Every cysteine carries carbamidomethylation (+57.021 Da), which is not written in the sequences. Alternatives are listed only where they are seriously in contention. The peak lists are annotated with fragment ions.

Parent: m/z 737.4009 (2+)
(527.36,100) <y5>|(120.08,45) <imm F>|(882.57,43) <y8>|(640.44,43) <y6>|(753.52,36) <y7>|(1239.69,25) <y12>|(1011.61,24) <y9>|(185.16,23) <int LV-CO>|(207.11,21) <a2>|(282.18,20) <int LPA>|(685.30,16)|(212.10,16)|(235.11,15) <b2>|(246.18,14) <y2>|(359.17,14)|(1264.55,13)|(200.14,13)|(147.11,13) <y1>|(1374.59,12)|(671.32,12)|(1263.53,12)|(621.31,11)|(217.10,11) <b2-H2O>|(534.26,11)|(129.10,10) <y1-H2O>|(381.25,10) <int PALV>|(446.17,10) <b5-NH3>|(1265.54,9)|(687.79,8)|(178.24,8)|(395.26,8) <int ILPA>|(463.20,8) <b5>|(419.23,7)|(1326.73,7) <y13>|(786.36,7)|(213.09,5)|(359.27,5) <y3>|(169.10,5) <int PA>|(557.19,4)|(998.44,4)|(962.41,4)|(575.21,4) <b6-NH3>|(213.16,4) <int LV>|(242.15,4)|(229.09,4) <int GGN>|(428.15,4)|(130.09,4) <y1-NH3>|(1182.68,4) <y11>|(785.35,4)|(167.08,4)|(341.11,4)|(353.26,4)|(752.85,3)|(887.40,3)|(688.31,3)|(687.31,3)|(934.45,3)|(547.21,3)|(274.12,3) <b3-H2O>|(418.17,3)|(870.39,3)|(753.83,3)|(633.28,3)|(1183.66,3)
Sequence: FSGGNEEILPALVK - 99%
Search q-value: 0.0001
From protein: Trifunctional enzyme subunit alpha, mitochondrial (LOC113493488, A0A7E5VG73)
Taxon: Trichoplusia ni
Order not shown by the fragments: G4-N5, P10-A11

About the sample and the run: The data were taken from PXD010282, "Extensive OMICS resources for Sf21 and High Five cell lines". Organisms in this study: Spodoptera frugiperda and Trichoplusia ni. Recorded for this sample: strain: High Five; material: cells; extract: tryptic peptides, high pH reversed-phase prefractionated; method: MaxQuant Andromeda peak list, HCD FTMS. Proteins were cut into peptides with trypsin. Where isotope peaks gave a fragment's charge, it was converted to its singly charged m/z.